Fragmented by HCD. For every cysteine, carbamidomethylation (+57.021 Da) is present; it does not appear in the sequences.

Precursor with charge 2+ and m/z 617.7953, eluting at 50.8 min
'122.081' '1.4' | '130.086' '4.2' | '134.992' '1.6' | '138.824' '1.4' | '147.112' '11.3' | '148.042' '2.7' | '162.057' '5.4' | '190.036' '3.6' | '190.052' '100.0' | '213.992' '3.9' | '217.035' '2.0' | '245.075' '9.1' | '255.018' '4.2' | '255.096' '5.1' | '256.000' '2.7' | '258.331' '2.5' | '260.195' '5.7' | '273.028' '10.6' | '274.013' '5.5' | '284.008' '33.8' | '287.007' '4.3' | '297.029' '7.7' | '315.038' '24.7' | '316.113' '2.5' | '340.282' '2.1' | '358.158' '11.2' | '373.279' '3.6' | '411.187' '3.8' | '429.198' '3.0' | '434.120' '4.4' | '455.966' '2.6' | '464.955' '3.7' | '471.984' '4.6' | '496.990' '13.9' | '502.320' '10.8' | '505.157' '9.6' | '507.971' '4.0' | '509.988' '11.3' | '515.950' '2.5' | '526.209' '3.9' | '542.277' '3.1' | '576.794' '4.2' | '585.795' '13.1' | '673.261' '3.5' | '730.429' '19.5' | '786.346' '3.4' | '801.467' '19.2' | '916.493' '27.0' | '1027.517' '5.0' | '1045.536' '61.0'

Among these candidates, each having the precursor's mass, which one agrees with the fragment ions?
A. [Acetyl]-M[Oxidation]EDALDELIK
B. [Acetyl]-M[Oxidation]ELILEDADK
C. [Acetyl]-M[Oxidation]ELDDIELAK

A = [Acetyl]-M[Oxidation]EDALDELIK. Counting the matched b and y ions gives 11 for A, 4 for B and 4 for C.

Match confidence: 0.99
Assignments: 190.052: b1+ | 1045.536: y9+ | 916.493: y8+ | 730.429: y6+ | 801.467: y7+ | 585.795: p-CH4SO++ | 147.112: y1+ | 358.158: int(LDE) | 502.320: y4+ | 505.157: b4+ | 245.075: int(ED) | 260.195: y2+ | 162.057: a1+ | 255.096: b2-CH4SO+ | 1027.517: y9-H2O+ | 434.120: b3+ | 130.086: y1-NH3+ | 373.279: y3+ | 429.198: int(EDAL) | 316.113: int(EDA)